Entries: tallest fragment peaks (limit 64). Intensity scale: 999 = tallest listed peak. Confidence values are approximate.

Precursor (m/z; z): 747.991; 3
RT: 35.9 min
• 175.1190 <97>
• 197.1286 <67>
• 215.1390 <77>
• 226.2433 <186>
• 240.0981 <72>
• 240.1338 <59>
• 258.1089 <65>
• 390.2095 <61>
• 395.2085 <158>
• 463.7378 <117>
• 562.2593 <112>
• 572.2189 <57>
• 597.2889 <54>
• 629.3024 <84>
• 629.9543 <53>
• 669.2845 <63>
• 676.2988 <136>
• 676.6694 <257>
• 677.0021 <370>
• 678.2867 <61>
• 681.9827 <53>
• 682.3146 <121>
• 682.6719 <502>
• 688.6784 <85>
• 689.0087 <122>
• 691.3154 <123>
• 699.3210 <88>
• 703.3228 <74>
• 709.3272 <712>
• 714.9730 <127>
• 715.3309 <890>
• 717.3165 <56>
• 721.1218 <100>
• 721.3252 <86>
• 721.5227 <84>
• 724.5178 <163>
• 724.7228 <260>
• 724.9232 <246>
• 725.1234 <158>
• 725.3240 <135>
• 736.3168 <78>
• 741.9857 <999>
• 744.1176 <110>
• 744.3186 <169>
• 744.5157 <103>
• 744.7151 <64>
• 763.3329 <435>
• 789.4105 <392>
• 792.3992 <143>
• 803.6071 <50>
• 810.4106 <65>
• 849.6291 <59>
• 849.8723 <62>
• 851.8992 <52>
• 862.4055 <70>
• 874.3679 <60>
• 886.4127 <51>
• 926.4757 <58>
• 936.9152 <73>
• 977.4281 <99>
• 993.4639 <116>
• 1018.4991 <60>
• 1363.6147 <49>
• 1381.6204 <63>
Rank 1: EKDS[Phospho]PRS[Phospho]QLDHPTTESVR
Est. probability: 0.90
Molecular formula: C85H142N28O39P2 | Monoisotopic mass: 2240.9464 Da | Matched intensity: 31% | Neutral mass: 2240.951 Da | Stretches of unproven order: E1-S4, P5-R6, S7-D10, P12-V17
Fragment annotation: 741.9857 prec-H2O 3+, 715.3309 prec-H3PO4 3+, 789.4105 y7, 395.2085 y7 2+, 725.3240 y12 2+, 463.7378 y8 2+, 175.1190 y1, 678.2867 b11-H3PO4 2+, 240.1338 b2-H2O, 926.4757 y8, 851.8992 y14 2+, 886.4127 y15-H3PO4 2+

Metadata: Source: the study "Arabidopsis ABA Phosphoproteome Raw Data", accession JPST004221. Sample source (organism): Arabidopsis thaliana. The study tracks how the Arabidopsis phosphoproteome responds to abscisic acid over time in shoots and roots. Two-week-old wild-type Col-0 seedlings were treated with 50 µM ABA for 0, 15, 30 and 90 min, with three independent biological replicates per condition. Sample details: strain: Col-0; genotype: wild type; material: root; treatment: abscisic acid (ABA); dose: 50 µM; time: 0 min; extract: phosphopeptide enrichment (HAMMOC). Cleavage enzyme: trypsin. Tandem mass spectra were obtained on Q Exactive by means of HCD fragmentation.